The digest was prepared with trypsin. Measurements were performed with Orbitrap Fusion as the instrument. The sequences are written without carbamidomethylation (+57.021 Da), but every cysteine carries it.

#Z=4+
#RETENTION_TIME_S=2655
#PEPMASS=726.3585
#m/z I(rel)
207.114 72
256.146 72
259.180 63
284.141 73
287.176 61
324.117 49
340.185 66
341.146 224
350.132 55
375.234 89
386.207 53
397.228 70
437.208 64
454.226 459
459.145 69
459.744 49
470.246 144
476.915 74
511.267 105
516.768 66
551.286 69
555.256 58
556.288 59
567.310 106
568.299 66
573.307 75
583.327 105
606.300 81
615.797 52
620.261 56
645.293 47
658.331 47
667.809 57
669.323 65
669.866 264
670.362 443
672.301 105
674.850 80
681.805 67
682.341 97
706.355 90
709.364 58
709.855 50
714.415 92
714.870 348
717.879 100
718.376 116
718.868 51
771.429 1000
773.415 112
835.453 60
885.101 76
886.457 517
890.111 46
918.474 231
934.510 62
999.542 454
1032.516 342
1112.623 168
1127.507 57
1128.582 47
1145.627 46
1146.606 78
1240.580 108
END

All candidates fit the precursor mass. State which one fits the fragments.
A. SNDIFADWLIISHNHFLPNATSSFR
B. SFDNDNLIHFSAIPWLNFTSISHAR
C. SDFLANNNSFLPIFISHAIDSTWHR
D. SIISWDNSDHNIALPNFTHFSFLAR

Select B (SFDNDNLIHFSAIPWLNFTSISHAR).

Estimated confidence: secure, 99%
What each peak is: y_13++ (771.429); y_6 (670.362); y_12++ (714.870); y_9 (1032.516); y_8 (918.474); y_4 (470.246); y_15+++ (567.310); internal PWLN (511.267); y_5 (583.327); b_12-H2O++ (672.301); y_12-NH3++ (706.355); y_10++ (573.307); y_12+++ (476.915); internal PW (284.141); a_2 (207.114); internal PW-CO (256.146); internal DNDN (459.145); y_9++ (516.768); b_3 (350.132); y_7++ (386.207); y_8++ (459.744); y_10-NH3 (1128.582); internal PWLNF (658.331); y_23+++ (890.111)